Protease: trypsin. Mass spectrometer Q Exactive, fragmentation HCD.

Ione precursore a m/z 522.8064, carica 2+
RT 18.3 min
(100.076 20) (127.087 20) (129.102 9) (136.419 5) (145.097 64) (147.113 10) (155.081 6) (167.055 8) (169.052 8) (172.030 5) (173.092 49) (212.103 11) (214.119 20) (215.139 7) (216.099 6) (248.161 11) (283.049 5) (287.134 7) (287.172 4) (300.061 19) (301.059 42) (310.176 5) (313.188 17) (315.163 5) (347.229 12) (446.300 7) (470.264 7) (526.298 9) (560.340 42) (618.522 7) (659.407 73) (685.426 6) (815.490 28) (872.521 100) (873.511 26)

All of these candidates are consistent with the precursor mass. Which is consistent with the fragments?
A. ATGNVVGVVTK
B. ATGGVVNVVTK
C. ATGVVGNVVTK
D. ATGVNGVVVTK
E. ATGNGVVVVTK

Choice B (ATGGVVNVVTK). Match counts for b and y ions: 7 for A, 10 for B, 8 for C, 7 for D and 7 for E.

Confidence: almost certain
Peaks accounted for: 147.113 is y1+ | 248.161 is y2+ | 347.229 is y3+ | 446.300 is y4+ | 560.340 is y5+ | 659.407 is y6+ | 815.490 is y8+ | 872.521 is y9+ | 173.092 is b2+ | 287.134 is b4+ | 129.102 is y1-H2O+ | 155.081 is b2-H2O+ | 212.103 is b3-H2O+ | 145.097 is a2+ | 214.119 is int. VN | 216.099 is int. TGG | 313.188 is int. VVN